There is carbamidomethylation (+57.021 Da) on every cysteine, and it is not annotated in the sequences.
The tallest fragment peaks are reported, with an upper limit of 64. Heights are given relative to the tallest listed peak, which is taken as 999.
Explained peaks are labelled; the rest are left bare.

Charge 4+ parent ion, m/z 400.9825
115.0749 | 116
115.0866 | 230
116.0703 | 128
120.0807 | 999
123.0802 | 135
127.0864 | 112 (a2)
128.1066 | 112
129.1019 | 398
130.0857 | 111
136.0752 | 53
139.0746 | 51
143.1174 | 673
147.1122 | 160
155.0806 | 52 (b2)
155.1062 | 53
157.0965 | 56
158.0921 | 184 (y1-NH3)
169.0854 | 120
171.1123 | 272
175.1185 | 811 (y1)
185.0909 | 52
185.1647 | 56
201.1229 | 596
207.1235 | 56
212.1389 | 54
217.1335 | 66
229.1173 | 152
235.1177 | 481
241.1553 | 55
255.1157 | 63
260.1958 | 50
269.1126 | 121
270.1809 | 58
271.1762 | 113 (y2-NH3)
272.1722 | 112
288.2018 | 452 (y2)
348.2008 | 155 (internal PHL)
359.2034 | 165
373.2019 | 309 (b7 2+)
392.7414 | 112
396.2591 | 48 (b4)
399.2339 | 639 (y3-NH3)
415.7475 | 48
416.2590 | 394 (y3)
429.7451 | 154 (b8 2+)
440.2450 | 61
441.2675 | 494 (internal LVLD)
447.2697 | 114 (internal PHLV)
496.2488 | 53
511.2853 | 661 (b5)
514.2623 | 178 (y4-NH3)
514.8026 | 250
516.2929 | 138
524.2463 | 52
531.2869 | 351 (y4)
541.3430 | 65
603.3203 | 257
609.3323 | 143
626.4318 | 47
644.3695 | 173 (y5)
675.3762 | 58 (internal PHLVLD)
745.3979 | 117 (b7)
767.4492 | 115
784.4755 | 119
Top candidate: (+26.02)-AGKLDPHLVLDQLR
ID confidence: high, 85%
Not ruled out: -
Modifications: an acetaldehyde adduct on the N-terminus; Precursor error: -5.5 ppm; Share of listed intensity explained: 43%; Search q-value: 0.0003; Order not fixed by the main ion series: A1-G2, K3-L4, P6-H7

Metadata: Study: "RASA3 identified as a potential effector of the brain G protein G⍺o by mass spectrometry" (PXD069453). Sample origin: Mus musculus. Experimental condition: material: whole brain lysate immunoprecipitate; treatment: control IgG IP; extract: gel plug in-gel tryptic digest. Protease for the digest: trypsin. MS instrument: Q Exactive Plus | fragmentation: HCD.